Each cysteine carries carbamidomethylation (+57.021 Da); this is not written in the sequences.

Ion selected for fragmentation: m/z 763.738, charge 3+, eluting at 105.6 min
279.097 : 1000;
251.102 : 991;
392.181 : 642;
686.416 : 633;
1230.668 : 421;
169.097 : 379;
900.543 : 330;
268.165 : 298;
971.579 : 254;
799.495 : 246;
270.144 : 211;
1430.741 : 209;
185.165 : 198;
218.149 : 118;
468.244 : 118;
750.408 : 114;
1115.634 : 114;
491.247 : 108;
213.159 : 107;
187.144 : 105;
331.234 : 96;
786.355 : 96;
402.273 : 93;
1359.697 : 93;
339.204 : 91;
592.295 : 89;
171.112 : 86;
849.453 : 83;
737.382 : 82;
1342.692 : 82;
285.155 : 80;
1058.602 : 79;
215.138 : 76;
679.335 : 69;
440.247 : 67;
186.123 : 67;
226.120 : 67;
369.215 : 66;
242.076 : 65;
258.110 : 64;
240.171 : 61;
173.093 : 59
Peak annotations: [(169.097, "internal PA"), (171.112, "internal AV"), (185.165, "internal IV-CO"), (187.144, "internal TL-CO"), (213.159, "internal IV"), (215.138, "internal TL"), (218.149, "y2"), (251.102, "a2"), (268.165, "internal PAV"), (270.144, "internal TPA"), (279.097, "b2"), (285.155, "internal LGN"), (331.234, "y3"), (339.204, "internal PAVA"), (392.181, "b3"), (402.273, "y4"), (468.244, "internal PAVAE"), (491.247, "b4"), (592.295, "b5"), (686.416, "y7"), (799.495, "y8"), (849.453, "y18++"), (900.543, "y9"), (971.579, "y10"), (1058.602, "y11"), (1115.634, "y12"), (1230.668, "y13"), (1342.692, "y14-NH3"), (1359.697, "y14"), (1430.741, "y15")]
Sequence: DYIVTPAVAEN[Deamidated]GSATLGNLALAK (98%)
Modified residues: deamidation on N11; Chemical formula: C101H165N25O35; Monoisotopic mass: 2288.1900 Da; Explained intensity: 89%; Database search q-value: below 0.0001; Protein: Fructokinase (scrK, Q07211); Organism: Streptococcus mutans; Observed mass: 2288.192 Da; Order not shown by the fragments: D1-Y2, P6-V8, G17-L19, A22-K23

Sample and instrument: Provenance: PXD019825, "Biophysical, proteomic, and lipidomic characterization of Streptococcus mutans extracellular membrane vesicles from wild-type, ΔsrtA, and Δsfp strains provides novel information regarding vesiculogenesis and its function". The specimen is from Streptococcus mutans serotype C. Sample details: material: cytoplasmic membrane; medium: Terleckyj defined medium; genotype: sfp deletion. The proteins had been digested by trypsin. Source instrument: Q Exactive HF.